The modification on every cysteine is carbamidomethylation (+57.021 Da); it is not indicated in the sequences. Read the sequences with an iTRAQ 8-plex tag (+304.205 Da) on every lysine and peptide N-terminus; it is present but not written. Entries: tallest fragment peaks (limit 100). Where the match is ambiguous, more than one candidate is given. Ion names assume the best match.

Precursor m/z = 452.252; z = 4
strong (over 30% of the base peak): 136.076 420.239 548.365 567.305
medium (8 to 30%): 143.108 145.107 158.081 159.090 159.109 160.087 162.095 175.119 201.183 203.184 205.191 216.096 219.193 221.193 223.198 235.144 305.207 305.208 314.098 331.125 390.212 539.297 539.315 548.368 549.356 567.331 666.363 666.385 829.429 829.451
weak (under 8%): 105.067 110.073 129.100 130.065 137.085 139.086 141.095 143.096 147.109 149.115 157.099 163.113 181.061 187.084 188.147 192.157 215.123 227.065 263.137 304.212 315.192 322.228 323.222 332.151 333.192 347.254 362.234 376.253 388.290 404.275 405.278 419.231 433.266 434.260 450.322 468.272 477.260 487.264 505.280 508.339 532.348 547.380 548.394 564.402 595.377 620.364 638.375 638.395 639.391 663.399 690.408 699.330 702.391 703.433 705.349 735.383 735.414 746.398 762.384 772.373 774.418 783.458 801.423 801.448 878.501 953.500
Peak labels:
136.076,Y immonium
331.125,int. SQD
420.239,b1
539.315,a2
548.368,y2
567.305,b2
638.375,a3
663.399,y3
666.385,b3
774.418,y4-NH3
801.448,a4
829.429,b4
878.501,y5
Ranking: {"DFVYVSQDPK": 0.99}
Formula: C69[13C]14H128N18[15N]2O24
Intensity explained: 31%
From protein: Trifunctional enzyme subunit beta, mitochondrial (HADHB, A0ABI7XL76)
Residues: 374-383
Residues the ladder does not order: S6-Q7, P9-K10

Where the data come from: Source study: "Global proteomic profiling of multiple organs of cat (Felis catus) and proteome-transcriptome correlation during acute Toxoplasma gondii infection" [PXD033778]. The sample under study is from Felis catus. The sample: time: 7 days post-infection. Proteins were proteolysed with trypsin. Run on TripleTOF 5600.